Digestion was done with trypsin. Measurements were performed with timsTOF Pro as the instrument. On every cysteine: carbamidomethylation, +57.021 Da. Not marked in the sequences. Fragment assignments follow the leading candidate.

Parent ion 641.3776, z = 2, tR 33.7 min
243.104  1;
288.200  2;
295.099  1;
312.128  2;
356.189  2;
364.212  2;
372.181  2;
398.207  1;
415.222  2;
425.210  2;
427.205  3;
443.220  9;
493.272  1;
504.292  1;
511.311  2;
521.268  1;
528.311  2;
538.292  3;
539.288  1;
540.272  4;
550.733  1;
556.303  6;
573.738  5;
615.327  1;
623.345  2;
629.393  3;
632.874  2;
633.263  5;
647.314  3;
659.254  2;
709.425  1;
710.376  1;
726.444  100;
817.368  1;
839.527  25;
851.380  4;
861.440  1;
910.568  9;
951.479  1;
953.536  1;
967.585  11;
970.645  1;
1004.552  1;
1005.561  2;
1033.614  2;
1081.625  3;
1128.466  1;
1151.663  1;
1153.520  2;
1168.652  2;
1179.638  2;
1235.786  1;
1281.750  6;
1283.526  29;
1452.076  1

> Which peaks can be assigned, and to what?
| m/z | ion |
|---|---|
| 288.200 | y2 |
| 629.393 | y5 |
| 726.444 | y6 |
| 839.527 | y7 |
| 910.568 | y8 |
| 967.585 | y9 |
| 1081.625 | y10 |
| 1168.652 | y11 |
| 372.181 | b4 |
| 443.220 | b5 |
| 556.303 | b6 |
| 425.210 | b5-H2O |
| 538.292 | b6-H2O |
| 528.311 | a6 |
| 243.104 | internal NGA |
| 356.189 | internal NGAI |

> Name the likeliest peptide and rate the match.
LSNGAIPIIDIR
Certainty: firm, 99%

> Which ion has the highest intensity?
The ion y6 accounts for m/z 726.444: the last 6 residues (PIIDIR), charge 1+.

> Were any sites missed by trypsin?
Count: 0.